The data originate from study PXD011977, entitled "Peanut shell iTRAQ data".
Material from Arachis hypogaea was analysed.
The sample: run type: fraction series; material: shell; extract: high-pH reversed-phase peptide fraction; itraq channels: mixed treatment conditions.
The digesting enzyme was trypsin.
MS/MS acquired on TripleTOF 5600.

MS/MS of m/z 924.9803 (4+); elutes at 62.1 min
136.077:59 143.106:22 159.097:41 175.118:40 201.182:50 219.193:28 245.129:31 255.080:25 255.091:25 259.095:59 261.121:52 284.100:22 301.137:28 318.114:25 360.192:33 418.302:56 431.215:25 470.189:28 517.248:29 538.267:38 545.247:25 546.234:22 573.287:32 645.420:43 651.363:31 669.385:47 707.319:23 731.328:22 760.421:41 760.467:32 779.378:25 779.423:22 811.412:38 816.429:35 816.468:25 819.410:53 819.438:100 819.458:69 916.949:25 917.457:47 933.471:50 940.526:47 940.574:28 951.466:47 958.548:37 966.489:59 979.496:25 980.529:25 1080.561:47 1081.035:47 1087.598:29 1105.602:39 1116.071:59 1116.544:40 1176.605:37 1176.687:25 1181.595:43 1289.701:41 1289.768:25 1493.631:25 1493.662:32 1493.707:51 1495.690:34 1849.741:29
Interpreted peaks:
136.077,immonium Y
966.489,b14^2+
1116.071,b17^2+
669.385,y3
917.457,b13^2+ iso1
1080.561,b16^2+
1181.595,b18^2+
779.378,b4
816.468,y4
916.949,b13^2+
Match: [+304.2054]-EMVDPNTLLHYTNVLDAMVDAAYFSMK[+304.2054]
Confidence: probable
Modified residues: an iTRAQ 8-plex tag on the N-terminus and an iTRAQ 8-plex tag on K27; Molecular formula: C151[13C]14H258N38[15N]2O49S3; Theoretical neutral mass: 3695.8499 Da; Precursor mass error: +11.4 ppm; Precursor neutral mass: 3695.892 Da